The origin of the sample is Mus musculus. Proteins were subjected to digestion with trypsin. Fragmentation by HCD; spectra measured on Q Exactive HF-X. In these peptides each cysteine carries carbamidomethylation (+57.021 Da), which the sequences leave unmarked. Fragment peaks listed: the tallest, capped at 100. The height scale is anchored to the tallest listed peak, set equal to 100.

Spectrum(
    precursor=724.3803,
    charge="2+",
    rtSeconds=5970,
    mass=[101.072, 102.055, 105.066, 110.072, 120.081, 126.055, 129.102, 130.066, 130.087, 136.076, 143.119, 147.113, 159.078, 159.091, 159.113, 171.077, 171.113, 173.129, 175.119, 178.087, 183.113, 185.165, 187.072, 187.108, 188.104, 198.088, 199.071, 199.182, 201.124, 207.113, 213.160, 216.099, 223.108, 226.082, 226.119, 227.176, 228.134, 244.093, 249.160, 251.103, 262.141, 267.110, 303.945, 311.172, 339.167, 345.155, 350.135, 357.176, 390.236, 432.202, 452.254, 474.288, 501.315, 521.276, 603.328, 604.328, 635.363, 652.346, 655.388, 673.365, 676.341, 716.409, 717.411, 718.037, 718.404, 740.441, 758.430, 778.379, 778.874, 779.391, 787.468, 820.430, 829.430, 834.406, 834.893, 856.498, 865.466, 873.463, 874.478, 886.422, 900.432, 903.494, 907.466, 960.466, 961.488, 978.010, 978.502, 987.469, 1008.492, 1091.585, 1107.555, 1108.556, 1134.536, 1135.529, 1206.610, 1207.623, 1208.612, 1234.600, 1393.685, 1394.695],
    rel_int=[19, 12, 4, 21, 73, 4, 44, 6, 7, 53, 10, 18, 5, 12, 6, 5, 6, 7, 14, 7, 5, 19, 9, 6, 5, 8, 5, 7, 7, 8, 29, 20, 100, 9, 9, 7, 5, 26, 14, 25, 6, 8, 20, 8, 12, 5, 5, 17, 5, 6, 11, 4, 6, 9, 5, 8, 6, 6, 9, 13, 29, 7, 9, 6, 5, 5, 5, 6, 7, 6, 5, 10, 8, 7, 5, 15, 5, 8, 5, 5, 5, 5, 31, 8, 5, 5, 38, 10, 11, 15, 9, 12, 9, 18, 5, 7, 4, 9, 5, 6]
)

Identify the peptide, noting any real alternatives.
ENLLASFGDNIVR
Assignment confidence: almost certain

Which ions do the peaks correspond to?
y1	175.12
y4	501.32
y6	673.37
y7	820.43
y8	907.47
y9	978.50
y10	1091.59
b2	244.09
b3	357.18
b2-18	226.08
b3-18	339.17
b4-18	452.25
a1	102.06
a2	216.10
immonium F	120.08
Likely co-fragmented peptide: SYFSQYGEVVDCVIMKDK/3 at m/z 723.34, with y1 147.11, b2 251.10, y2 262.14, y3 390.24, y4 521.28, y8 1008.49, y9 1107.56